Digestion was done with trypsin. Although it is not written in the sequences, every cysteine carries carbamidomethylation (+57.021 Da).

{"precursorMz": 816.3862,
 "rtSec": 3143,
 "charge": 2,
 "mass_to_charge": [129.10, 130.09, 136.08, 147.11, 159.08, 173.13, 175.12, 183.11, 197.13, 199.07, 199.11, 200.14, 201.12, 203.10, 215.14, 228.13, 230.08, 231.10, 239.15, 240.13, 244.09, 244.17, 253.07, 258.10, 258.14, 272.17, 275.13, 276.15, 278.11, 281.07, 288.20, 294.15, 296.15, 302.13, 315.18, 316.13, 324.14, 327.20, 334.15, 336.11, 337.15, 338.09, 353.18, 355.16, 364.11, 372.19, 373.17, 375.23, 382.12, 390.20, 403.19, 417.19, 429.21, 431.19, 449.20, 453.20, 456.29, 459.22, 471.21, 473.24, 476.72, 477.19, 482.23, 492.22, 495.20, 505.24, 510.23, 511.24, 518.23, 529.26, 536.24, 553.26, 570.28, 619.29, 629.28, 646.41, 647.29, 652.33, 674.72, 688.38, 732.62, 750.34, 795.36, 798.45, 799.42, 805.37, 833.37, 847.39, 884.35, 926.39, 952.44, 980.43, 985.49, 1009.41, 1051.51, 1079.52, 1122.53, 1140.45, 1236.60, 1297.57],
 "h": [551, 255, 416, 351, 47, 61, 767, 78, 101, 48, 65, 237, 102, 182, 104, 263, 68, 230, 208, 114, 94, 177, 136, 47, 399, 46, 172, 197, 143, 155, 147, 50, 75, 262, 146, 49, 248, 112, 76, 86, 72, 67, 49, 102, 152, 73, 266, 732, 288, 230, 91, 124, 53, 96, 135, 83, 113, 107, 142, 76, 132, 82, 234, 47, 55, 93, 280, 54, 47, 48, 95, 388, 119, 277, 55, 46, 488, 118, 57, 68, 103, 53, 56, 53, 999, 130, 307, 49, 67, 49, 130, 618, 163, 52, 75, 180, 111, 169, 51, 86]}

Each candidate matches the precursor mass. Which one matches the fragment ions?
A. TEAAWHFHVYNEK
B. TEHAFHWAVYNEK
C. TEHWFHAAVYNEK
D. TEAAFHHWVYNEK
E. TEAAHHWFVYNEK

Choose E, TEAAHHWFVYNEK.

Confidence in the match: firm, 99%
Fragment matches:
y(1)-H2O: 129.10
y(1)-NH3: 130.09
imm(Y): 136.08
y(1): 147.11
a(2): 203.10
b(2): 231.10
y(2)-H2O: 258.14
y(2): 276.15
b(3): 302.13
b(6)++: 324.14
b(4)-H2O: 355.16
y(3)-H2O: 372.19
b(4): 373.17
y(3): 390.20
b(7)++: 417.19
int. HWF: 471.21
a(5): 482.23
b(5)-H2O: 492.22
b(5): 510.23
y(4)-NH3: 536.24
y(4): 553.26
int. HWFV: 570.28
a(6): 619.29
b(6)-H2O: 629.28
b(6): 647.29
y(5): 652.33
a(7): 805.37
b(7): 833.37
a(8): 952.44
b(8): 980.43
y(7): 985.49
a(9): 1051.51
b(9): 1079.52
y(8): 1122.53